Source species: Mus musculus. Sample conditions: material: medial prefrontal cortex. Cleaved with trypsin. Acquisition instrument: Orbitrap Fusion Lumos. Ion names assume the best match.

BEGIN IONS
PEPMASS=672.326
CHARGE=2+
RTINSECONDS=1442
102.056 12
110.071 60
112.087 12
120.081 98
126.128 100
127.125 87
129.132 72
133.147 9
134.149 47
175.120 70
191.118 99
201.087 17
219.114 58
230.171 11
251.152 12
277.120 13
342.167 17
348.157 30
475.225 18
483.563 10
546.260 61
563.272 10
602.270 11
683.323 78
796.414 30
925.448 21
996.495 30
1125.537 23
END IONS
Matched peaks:
y(1) +R 175.120
y(4) +NAD 475.225
y(5) +A 546.260
y(6) +H 683.323
y(6)++ 342.167
y(7) +L 796.414
y(8) +E 925.448
y(9) +A 996.495
y(10) +E 1125.537
y(10)++ 563.272
b(2) +AF 219.114
b(3) +E 348.157
a(2) 191.118
int(EA) 201.087
int(LH) 251.152
int(FE) 277.120
imm E 102.056
imm H 110.071
imm R-NH3 112.087
imm F 120.081
Top hit: AFEAELHANADR (confidence 99%)
Modified residues: none; Elemental formula: C57H86N18O20; Calculated monoisotopic mass: 1342.6266 Da; Bonds covered: 8 of 11; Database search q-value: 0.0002; Peptide ends: one end was not made by the enzyme; Residues the ladder does not order: A1-F2, N9-D11